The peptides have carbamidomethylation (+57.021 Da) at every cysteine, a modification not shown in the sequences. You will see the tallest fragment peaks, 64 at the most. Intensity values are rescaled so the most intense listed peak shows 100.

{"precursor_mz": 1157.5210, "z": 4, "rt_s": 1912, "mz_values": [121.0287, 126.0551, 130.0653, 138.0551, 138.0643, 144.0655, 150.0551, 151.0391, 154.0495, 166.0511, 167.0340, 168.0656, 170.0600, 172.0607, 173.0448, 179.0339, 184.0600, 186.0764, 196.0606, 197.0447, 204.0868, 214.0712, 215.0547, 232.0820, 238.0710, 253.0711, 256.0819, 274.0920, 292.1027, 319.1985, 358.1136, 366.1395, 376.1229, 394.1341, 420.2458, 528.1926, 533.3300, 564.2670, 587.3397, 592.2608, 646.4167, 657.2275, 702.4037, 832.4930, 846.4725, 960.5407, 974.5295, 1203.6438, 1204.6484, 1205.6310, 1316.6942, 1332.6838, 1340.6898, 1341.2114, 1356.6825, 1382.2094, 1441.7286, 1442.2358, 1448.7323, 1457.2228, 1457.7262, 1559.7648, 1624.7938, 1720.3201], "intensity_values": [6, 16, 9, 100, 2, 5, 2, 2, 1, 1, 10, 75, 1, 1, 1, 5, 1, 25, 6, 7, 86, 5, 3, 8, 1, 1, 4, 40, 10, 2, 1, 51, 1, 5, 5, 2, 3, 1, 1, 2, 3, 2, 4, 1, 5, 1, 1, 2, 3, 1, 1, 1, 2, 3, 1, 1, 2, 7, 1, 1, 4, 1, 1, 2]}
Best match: none found
Measured neutral mass: 4626.055 Da

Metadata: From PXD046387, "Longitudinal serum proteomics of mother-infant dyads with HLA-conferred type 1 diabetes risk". Sample source (organism): Homo sapiens. Sample details: material: serum; clinical group: HLA-conferred type 1 diabetes risk; time: time of delivery. Digest: trypsin. MS2 spectra: HCD, acquired on Q Exactive HF.